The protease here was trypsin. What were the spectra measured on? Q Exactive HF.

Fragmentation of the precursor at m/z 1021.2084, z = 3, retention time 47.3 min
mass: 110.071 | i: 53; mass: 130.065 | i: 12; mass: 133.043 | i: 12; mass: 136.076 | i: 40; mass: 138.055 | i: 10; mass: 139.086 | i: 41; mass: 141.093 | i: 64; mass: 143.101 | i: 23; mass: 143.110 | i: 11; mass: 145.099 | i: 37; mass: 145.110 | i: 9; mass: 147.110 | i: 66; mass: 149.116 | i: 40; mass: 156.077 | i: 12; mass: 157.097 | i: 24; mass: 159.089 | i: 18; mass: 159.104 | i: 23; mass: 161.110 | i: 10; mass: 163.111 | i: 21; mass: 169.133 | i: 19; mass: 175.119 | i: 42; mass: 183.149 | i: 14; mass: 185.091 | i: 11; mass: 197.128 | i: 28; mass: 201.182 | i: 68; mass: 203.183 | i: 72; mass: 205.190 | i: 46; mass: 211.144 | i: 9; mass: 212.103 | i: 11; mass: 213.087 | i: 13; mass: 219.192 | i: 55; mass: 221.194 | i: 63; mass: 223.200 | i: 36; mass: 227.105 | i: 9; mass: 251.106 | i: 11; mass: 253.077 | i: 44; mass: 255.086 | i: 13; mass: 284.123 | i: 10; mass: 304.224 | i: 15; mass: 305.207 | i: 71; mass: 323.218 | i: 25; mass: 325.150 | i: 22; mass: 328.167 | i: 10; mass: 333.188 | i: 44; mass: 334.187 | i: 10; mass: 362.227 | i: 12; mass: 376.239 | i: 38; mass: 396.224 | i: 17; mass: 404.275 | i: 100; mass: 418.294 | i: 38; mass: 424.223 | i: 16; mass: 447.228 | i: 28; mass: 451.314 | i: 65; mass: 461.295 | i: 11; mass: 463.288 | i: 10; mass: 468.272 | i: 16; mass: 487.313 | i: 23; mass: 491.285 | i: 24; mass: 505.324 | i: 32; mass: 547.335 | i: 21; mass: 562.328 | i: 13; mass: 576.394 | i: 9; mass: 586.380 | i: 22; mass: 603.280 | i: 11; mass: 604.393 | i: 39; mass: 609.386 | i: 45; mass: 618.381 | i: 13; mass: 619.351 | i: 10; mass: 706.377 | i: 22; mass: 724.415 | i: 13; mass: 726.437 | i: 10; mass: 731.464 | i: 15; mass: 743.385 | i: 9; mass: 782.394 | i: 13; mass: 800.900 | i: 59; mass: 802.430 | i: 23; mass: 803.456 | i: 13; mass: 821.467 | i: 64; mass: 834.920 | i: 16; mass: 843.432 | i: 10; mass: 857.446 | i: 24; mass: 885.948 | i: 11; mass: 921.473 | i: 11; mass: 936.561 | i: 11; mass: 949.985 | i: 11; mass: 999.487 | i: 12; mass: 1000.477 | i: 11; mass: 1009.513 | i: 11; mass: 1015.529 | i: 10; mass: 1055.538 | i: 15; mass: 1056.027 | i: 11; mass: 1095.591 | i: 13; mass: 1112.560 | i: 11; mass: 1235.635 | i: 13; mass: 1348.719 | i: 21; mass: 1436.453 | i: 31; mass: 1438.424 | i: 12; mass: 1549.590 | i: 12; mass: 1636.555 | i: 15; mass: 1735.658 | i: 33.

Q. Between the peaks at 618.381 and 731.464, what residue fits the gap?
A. It works out to 113.083, which fits leucine or isoleucine (L/I) (residue mass 113.084).

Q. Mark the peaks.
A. {"y1 +K(itraq8)": 451.314, "y3 +GT": 609.386, "y4 +N(deam)": 724.415, "y5 +P": 821.467, "b1 +(itraq8)-L": 418.294, "b2 +E": 547.335, "b3 +A": 618.381, "b4 +L": 731.464, "b9": 1235.635, "b10 +L": 1348.719, "b11++ +H": 743.385, "b12++ +D": 800.900, "b13++ +I": 857.446, "b14++ +G": 885.948, "b15++ +Q": 949.985, "y5-H2O": 803.456, "b17-H2O++": 1055.538, "b17-NH3++": 1056.027, "b18-NH3++": 1112.560, "prec-NH3+++": 1015.529, "Imm-H": 110.071, "Imm-C(cam)": 133.043}

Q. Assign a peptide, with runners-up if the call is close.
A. (itraq8)-LEALGASC(cam)ELHDIGQQTLPN(deam)GTK(itraq8)
Conf.: confident, 99%
Other contenders: none close